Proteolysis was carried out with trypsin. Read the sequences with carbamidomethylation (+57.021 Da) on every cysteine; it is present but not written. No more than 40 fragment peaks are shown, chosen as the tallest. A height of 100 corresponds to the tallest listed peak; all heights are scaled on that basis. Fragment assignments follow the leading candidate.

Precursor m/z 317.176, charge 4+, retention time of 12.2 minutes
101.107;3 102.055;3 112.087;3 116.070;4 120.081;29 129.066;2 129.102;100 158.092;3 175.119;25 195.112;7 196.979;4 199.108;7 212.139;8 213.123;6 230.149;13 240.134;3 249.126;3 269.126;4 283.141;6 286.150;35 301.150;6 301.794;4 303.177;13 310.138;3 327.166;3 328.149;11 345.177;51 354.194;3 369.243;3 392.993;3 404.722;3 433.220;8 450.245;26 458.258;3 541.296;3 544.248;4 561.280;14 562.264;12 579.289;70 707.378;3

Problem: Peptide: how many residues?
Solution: 10 amino acid residues.

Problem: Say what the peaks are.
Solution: 101.107 -> a1 | 102.055 -> immonium E | 112.087 -> immonium R-NH3 | 120.081 -> immonium F | 158.092 -> y1-NH3 | 175.119 -> y1 | 212.139 -> b2-H2O | 213.123 -> b2-NH3 | 230.149 -> b2 | 286.150 -> y2-NH3 | 303.177 -> y2 | 327.166 -> b3-H2O | 328.149 -> b3-NH3 | 345.177 -> b3 | 354.194 -> y5++ | 404.722 -> y6++ | 433.220 -> y3-NH3 | 450.245 -> y3 | 458.258 -> b4 | 541.296 -> b5-H2O | 561.280 -> y4-H2O | 562.264 -> y4-NH3 | 579.289 -> y4 | 707.378 -> y5

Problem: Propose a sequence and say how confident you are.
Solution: KTDLTKEFQR
Confidence in the match: confident
Close rivals: -

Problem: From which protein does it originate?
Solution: Peptidase A1 domain-containing protein (SMACR_07843, A0A8S8ZLD4), residues 69 to 78.

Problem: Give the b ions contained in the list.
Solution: b2, b3 and b4.

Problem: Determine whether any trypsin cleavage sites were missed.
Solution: 2 (after K1 and K6).

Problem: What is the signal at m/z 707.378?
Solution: The signal at m/z 707.378 corresponds to y5, namely the last 5 residues (KEFQR), charge 1+.